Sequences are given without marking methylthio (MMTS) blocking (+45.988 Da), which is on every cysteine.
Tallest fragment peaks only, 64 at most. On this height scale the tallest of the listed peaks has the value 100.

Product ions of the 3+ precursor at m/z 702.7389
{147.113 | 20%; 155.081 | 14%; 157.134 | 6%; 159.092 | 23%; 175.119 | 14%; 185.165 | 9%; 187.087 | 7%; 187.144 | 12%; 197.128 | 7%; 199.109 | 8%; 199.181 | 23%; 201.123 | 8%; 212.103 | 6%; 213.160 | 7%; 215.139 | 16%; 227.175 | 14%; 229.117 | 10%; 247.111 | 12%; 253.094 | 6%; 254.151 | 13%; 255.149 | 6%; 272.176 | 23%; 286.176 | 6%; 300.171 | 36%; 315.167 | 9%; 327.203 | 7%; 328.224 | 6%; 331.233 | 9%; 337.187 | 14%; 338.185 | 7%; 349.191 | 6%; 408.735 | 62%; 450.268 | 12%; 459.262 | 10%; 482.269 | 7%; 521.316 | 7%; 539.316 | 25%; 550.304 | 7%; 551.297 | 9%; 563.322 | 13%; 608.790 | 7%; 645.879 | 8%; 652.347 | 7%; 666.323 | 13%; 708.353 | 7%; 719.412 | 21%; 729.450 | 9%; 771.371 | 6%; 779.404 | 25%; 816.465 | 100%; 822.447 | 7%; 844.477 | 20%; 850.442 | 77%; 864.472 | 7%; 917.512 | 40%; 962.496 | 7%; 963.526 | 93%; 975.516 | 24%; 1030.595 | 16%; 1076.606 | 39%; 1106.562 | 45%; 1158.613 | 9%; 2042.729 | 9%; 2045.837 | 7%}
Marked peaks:
147.11  y1
349.19  y3
563.32  y5
719.41  y7
816.47  y8
408.74  y8^2
917.51  y9
459.26  y9^2
1030.60  y10
315.17  b3
551.30  b5
666.32  b6
779.40  b7
850.44  b8
963.53  b9
482.27  b9^2
1076.61  b10
645.88  b12^2
822.45  a8
155.08  internal-PG
187.14  internal-IT-CO
197.13  internal-IT-H2O
199.11  internal-TP
199.18  internal-IL-CO
201.12  internal-TV
215.14  internal-IT
227.18  internal-IL
229.12  internal-DL
253.09  internal-HD
254.15  internal-PGV
286.18  internal-TLA
328.22  internal-LIT
338.19  internal-TVH
539.32  internal-PGVTLA
Ranked matches:
  VNTVHDLAILITPGVTLAMK (98%)
Mods: none
Formula: C95H164N24O27S
Calculated mass: 2105.1918 Da
Share of listed intensity explained: 67%
Cleavages seen: 13 of 19
Neutral mass: 2105.195 Da
Another precursor seems to contribute: IWMMDIDGLLAK/2 at m/z 703.36, with b2 300.17, y3 331.23, y7 729.45, y8 844.48, y9 975.52, y10 1106.56

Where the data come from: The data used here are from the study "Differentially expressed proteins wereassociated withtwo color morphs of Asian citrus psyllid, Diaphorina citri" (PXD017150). The sample derives from Diaphorina citri. Protease for the digest: trypsin. Instrument of acquisition: Q Exactive.